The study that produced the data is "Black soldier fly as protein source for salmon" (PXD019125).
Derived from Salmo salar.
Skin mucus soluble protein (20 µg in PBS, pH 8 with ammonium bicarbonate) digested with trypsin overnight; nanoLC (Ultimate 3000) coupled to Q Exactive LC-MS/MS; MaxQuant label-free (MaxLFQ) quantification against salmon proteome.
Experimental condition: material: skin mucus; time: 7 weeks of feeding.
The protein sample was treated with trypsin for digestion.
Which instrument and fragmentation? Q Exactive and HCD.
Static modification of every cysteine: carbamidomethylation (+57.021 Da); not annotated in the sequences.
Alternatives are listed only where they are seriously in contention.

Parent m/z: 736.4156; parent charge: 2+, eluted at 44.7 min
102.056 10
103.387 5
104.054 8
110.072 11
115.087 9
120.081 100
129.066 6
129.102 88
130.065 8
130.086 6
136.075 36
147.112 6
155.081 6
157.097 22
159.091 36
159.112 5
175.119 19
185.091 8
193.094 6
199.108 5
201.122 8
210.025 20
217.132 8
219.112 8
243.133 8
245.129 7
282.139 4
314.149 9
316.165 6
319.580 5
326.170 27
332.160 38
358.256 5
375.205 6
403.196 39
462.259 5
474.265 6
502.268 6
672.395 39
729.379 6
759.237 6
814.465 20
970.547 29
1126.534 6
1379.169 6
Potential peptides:
1) SPFAVGVAAPLDVTK | 0.90
Mods: none
Matched intensity: 67%
Backbone bonds with an ion: 9 of 14
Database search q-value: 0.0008
Protein match: Filamin-B isoform X1 (flnba, A0ABM3DS75)
Taxon: Salmo salar
Precursor neutral mass: 1470.817 Da
Peaks accounted for:
102.056 10 unassigned
103.387 5 unassigned
104.054 8 unassigned
110.072 11 unassigned
115.087 9 unassigned
120.081 100 F immonium
129.066 6 unassigned
129.102 88 y1-H2O
130.065 8 unassigned
130.086 6 y1-NH3
136.075 36 unassigned
147.112 6 y1
155.081 6 unassigned
157.097 22 a2
159.091 36 unassigned
159.112 5 unassigned
175.119 19 unassigned
185.091 8 b2
193.094 6 unassigned
199.108 5 unassigned
201.122 8 internal VT
210.025 20 unassigned
217.132 8 internal PF-CO
219.112 8 internal FA
243.133 8 unassigned
245.129 7 internal PF
282.139 4 unassigned
314.149 9 b3-H2O
316.165 6 internal PFA
319.580 5 unassigned
326.170 27 internal PLD
332.160 38 b3
358.256 5 unassigned
375.205 6 a4
403.196 39 b4
462.259 5 y4
474.265 6 unassigned
502.268 6 b5
672.395 39 y6
729.379 6 b8
759.237 6 unassigned
814.465 20 y8
970.547 29 y10
1126.534 6 unassigned
1379.169 6 unassigned